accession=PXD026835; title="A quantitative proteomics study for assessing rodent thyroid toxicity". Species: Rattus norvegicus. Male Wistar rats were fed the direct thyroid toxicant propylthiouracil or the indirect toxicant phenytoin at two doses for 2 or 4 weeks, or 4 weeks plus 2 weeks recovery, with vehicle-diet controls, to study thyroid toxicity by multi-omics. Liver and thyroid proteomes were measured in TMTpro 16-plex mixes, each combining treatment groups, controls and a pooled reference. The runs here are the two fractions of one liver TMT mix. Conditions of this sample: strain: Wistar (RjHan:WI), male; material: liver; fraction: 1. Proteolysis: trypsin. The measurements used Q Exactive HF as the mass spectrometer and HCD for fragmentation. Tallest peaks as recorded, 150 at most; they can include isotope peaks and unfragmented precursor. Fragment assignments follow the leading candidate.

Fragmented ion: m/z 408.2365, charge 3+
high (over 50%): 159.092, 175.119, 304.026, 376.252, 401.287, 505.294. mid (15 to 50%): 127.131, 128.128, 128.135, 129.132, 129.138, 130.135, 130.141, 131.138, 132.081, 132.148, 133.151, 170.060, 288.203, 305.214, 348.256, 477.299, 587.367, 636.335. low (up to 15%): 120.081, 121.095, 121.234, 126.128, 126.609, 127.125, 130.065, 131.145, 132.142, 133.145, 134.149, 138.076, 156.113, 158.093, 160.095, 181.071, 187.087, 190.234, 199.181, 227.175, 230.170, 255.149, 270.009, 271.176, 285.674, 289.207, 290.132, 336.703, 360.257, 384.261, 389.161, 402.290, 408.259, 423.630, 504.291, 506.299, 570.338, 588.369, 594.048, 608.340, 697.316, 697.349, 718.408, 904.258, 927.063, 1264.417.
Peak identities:
- reporter, 126.128
- reporter, 127.125
- reporter, 127.131
- reporter, 128.128
- reporter, 128.135
- reporter, 129.132
- reporter, 129.138
- reporter, 130.135
- reporter, 130.141
- reporter, 131.138
- reporter, 131.145
- reporter, 132.142
- reporter, 132.148
- reporter, 133.145
- reporter, 133.151
- reporter, 134.149
- y1-NH3, 158.093
- immonium W, 159.092
- immonium W M+1, 160.095
- y1, 175.119
- int LI-CO, 199.181
- int LI, 227.175
- y2-NH3, 271.176
- y4-NH3++, 285.674
- y2, 288.203
- y2 M+1, 289.207
- cleaved tag, 305.214
- a1, 348.256
- b1, 376.252
- y3-NH3, 384.261
- y3, 401.287
- y3 M+1, 402.290
- a2, 477.299
- b2, 505.294
- b2 M+1, 506.299
- y4-NH3, 570.338
- y4, 587.367
- y4 M+1, 588.369
- a3, 608.340
- b3, 636.335
- y5, 718.408
Potential peptides: {"(+304.21)-AEMWLIR": 0.99}
Mods: a TMTpro tag on the N-terminus | Chemical formula: C50[13C]7H92N12[15N]2O13S | Mass error: +1.0 ppm | Backbone bonds with an ion: 6 of 6 | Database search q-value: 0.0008 | Stretches of unproven order: none